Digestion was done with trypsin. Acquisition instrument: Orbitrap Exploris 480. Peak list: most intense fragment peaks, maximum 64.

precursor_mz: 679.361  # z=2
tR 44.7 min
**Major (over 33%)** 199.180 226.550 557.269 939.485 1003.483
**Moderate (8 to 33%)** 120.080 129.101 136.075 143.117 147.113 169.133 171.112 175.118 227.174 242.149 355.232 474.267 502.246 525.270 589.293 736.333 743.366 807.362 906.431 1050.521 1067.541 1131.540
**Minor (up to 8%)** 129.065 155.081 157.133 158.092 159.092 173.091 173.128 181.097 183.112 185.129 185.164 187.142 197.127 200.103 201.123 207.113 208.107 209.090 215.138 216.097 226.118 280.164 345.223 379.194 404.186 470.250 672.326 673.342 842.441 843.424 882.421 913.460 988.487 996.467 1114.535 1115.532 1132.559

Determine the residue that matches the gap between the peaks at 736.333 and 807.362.
The step is 71.029; alanine (A) has residue mass 71.037 and matches it.

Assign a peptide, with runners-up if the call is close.
LIQPVAM(ox)DEGLR
P(correct): 0.99

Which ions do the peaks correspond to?
y1 = 175.118; y3 = 345.223; y4 = 474.267; y5 = 589.293; y6 = 736.333; y7 = 807.362; y7++ = 404.186; y8 = 906.431; y9 = 1003.483; y9++ = 502.246; y10 = 1131.540; b2 = 227.174; b3 = 355.232; y1-NH3 = 158.092; y6-CH4SO = 672.326; y7-CH4SO = 743.366; y9-CH4SO = 939.485; y9-CH4SO++ = 470.250; y10-CH4SO = 1067.541; y10-H2O++ = 557.269; b9-NH3 = 996.467; a2 = 199.180; internal VA-CO = 143.117; internal PV-CO = 169.133; internal VA = 171.112; internal PV = 197.127; internal QP = 226.118; internal IQ = 242.149

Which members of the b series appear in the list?
b2 and b3.

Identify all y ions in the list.
y1, y3, y4, y5, y6, y7, y8, y9 and y10.